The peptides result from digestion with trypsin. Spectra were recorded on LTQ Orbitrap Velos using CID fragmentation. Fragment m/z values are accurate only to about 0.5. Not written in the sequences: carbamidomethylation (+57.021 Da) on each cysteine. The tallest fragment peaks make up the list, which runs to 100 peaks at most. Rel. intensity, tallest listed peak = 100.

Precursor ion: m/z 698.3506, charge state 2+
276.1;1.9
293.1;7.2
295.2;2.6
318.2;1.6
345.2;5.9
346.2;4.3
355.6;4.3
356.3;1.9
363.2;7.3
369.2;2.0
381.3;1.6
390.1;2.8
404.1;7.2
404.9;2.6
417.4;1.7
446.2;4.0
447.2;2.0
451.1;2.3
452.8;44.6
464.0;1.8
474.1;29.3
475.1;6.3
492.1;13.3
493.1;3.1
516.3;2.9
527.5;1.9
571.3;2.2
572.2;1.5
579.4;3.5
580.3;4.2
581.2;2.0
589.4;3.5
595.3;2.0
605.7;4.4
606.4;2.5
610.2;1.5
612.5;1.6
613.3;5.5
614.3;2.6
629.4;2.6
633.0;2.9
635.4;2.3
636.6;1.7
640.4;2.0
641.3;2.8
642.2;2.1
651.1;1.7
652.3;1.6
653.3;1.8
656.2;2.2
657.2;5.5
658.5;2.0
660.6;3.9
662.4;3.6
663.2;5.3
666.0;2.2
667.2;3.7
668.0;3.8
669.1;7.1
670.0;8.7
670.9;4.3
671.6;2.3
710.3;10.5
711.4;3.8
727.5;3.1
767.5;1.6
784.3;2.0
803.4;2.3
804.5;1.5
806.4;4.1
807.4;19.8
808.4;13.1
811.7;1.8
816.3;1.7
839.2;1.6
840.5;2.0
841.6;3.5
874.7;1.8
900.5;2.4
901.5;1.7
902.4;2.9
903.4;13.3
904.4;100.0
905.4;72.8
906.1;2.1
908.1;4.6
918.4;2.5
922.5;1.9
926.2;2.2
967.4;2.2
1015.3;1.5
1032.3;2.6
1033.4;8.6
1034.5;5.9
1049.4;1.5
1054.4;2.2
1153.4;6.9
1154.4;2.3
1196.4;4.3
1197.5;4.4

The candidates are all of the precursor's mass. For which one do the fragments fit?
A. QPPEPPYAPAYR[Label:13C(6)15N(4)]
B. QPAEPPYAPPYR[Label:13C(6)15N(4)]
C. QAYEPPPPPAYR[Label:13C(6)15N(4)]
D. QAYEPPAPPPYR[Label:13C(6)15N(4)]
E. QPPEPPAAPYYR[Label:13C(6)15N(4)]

C fits best. The matched b and y ions number 1 for A, 1 for B, 13 for C, 11 for D and 0 for E.

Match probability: 99%
Interpreted peaks: b3-H2O = 345.2, b3 = 363.2, y8^2 = 452.8, b4-H2O = 474.1, b4 = 492.1, b4 13C = 493.1, y4 = 516.3, b5-H2O = 571.3, y5-H2O = 595.3, y5 = 613.3, y5 13C = 614.3, y6 = 710.3, y6 13C = 711.4, y7 = 807.4, y7 13C = 808.4, y8 = 904.4, y8 13C = 905.4, y9 = 1033.4, y9 13C = 1034.5, y10 = 1196.4